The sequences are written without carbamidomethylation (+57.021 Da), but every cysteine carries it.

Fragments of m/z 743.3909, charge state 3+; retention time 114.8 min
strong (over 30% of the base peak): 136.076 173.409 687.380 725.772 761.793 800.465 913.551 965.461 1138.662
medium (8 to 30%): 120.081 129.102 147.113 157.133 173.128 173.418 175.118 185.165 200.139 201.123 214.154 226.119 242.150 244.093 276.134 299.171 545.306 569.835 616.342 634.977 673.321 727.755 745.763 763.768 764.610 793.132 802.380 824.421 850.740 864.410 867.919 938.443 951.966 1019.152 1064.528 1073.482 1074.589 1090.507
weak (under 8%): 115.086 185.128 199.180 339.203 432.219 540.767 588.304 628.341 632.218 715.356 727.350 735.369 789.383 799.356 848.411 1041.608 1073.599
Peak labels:
ion	m/z
y1	175.118
a2	214.154
b2	242.150
int(PQI)	339.203
y3	432.219
y4	545.306
y10²⁺	569.835
y5	616.342
y6	687.380
y7	800.465
b7	848.411
y8	913.551
y9	1041.608
b9-NH3	1073.482
b9	1090.507
y10	1138.662
Best match: QLTVQMM[Oxidation]QNPQILAALQER
Assignment confidence: uncertain, 50%
Next best: QLTVQM[Oxidation]MQNPQILAALQER [uncertain, 45%]
Localization is not certain.
Protein: Nucleosome assembly protein 1-like 1 (NAP1L1, P55209)
Precursor neutral mass: 2227.151 Da

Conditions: The sample originates from Homo sapiens. Digestion protease: trypsin. The peptide ions were fragmented by HCD; the mass spectrometer was Orbitrap Fusion.